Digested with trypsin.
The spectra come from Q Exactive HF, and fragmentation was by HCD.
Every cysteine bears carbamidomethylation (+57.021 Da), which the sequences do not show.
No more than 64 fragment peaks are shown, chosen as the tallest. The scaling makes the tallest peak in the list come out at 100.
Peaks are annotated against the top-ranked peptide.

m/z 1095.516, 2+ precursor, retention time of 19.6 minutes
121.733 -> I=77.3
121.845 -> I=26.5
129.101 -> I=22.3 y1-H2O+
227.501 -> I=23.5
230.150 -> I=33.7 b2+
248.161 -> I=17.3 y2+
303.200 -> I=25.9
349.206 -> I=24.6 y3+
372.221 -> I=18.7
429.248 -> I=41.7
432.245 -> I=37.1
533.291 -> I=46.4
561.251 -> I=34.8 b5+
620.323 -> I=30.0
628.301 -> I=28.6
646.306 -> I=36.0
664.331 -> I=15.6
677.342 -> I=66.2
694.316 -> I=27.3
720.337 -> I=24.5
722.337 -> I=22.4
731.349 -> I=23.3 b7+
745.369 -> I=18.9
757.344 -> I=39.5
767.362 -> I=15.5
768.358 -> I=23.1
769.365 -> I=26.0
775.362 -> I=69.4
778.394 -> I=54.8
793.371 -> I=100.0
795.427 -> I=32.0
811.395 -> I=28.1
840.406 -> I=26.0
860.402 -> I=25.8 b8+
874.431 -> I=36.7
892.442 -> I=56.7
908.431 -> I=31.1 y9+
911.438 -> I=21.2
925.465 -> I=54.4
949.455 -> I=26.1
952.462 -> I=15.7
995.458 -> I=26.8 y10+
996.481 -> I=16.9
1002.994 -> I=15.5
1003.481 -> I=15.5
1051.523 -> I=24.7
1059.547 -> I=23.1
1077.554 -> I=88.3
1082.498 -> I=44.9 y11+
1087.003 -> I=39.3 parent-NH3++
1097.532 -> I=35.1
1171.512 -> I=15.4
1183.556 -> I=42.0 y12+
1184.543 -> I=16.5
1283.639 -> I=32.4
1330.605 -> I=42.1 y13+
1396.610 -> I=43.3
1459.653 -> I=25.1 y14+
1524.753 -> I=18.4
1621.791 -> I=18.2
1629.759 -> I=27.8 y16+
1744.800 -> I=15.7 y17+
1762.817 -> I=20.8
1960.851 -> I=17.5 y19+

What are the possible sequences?
TKSEN(+0.98)GLEFTSSGSANTETTK
Conf.: 0.90